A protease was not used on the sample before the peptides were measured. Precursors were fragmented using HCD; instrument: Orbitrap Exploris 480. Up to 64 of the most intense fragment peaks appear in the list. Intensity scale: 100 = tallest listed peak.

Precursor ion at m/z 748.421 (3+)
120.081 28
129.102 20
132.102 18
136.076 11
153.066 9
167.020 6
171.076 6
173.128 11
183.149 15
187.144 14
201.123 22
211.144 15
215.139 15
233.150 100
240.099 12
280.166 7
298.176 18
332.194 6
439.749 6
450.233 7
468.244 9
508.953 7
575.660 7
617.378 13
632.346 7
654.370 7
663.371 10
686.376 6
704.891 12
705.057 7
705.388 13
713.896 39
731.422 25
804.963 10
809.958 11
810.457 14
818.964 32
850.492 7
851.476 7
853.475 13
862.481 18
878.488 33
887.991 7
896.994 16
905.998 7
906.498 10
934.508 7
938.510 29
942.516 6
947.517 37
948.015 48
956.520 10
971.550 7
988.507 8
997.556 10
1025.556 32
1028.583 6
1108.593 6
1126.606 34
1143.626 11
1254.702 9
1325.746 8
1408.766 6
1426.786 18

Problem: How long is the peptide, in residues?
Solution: 20 residues.

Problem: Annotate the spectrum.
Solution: 120.081 Imm-F, 132.102 y1, 136.076 Imm-Y, 173.128 int LS-CO, 183.149 int PL-CO, 201.123 int LS, 211.144 int PL, 215.139 y2-H2O, 233.150 y2, 280.166 int PLS-H2O, 298.176 int PLS, 439.749 b7²⁺, 617.378 b5, 654.370 b11-H2O²⁺, 663.371 b11²⁺, 704.891 b12-H2O²⁺, 705.388 b12-NH3²⁺, 713.896 b12²⁺, 731.422 b6, 809.958 b14-H2O²⁺, 810.457 b14-NH3²⁺, 818.964 b14²⁺, 850.492 a7, 853.475 b15-H2O²⁺, 862.481 b15²⁺, 878.488 b7, 896.994 b16-H2O²⁺, 905.998 b16²⁺, 906.498 b16²⁺ isotope, 947.517 b17-H2O²⁺, 948.015 b17-NH3²⁺, 956.520 b17²⁺, 971.550 y10-H2O, 997.556 a8, 1025.556 b8, 1108.593 b9-H2O, 1126.606 b9, 1254.702 b10, 1325.746 b11, 1408.766 b12-H2O, 1426.786 b12

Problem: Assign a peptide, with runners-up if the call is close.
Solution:
  ALRYLNFFTKATPLSSTVTL, 0.99

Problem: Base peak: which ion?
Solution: It is y2 at m/z 233.150: the last 2 residues (TL), charge 1+.

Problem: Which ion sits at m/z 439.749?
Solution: The ion b7²⁺ gives the peak at m/z 439.749; it corresponds to the first 7 residues (ALRYLNF), charge 2+.

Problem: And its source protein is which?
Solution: Proliferating cell nuclear antigen (PCNA, P12004, Homo sapiens), residues 208 to 227.